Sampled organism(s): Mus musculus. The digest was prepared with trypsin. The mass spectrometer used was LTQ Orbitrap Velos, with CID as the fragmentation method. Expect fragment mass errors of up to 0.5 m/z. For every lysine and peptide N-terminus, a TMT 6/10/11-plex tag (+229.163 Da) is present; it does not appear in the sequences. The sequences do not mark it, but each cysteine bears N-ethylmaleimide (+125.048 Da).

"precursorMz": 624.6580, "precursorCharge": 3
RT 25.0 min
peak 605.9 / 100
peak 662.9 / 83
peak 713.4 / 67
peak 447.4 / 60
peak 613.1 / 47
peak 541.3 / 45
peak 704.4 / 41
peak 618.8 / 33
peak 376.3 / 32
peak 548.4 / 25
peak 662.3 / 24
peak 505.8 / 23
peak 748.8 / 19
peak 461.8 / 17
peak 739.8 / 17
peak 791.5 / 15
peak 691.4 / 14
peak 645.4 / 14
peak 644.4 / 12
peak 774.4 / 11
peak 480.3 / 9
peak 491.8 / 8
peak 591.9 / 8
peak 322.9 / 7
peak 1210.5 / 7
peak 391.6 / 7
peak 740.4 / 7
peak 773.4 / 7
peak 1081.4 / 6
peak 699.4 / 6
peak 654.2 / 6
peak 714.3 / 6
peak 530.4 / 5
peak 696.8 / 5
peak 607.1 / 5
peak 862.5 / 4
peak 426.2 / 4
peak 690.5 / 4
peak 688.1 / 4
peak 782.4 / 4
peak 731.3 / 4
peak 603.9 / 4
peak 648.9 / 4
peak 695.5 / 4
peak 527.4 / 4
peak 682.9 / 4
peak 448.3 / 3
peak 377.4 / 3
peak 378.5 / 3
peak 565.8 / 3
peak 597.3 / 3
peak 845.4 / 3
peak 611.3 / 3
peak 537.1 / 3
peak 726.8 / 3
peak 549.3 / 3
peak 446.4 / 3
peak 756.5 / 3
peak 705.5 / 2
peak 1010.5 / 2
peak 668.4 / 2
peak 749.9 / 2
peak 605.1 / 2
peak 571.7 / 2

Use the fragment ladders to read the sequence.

Precursor m/z 624.6580 at 3+ works out to 1870.952 Da neutral mass.

Beginning at water plus a proton (19.018), read the y ions from the C-terminus:
y1 376.3: +357.3 = K(+229.16)
y2 447.4: +71.1 = A
y3 548.4: +101.0 = T
y4 662.3: +113.9 = N
y5 791.5: +129.2 = E
y6 862.5: +71.0 = A
Between the last y ion and the whole peptide (MH+): 1009.5 = unidentified residues

Here is the b series, read from the N-terminus and starting from a proton (1.007):
b2 480.3: +479.3 = a gap that fits H + L/I, or S + Y, after taking off the terminal +229.16 (order open)
b3 611.3: +131.0 = M
b4 668.4: +57.1 = G
b5 782.4: +114.0 = N
b6 1010.5: +228.1 = C(+125.05)
b7 1081.4: +70.9 = A
b8 1210.5: +129.1 = E

Combined: [479.3 Da]MGNCAENTAK. These steps give only the mass of each gap.

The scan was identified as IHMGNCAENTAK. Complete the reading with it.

- (+229.16)-IH: calculated 479.306, observed 479.3
Peptide mass: 1870.944 Da (calculated).

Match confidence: very strong, 99%
Peak assignments: y1+ (376.3); y1+ 13C (377.4); y2+ (447.4); y2+ 13C (448.3); b2+ (480.3); b6++ (505.8); y3-H2O+ (530.4); b7++ (541.3); y3+ (548.4); y3+ 13C (549.3); b8++ (605.9); b3+ (611.3); prec-H2O+++ (618.8); y4-H2O+ (644.4); y4-NH3+ (645.4); y4+ (662.3); b9++ (662.9); b4+ (668.4); y10++ (696.8); b10-H2O++ (704.4); b10++ (713.4); b11-H2O++ (739.8); b11++ (748.8); y5-H2O+ (773.4); y5-NH3+ (774.4); b5+ (782.4); y5+ (791.5); y6+ (862.5); b6+ (1010.5); b7+ (1081.4); b8+ (1210.5)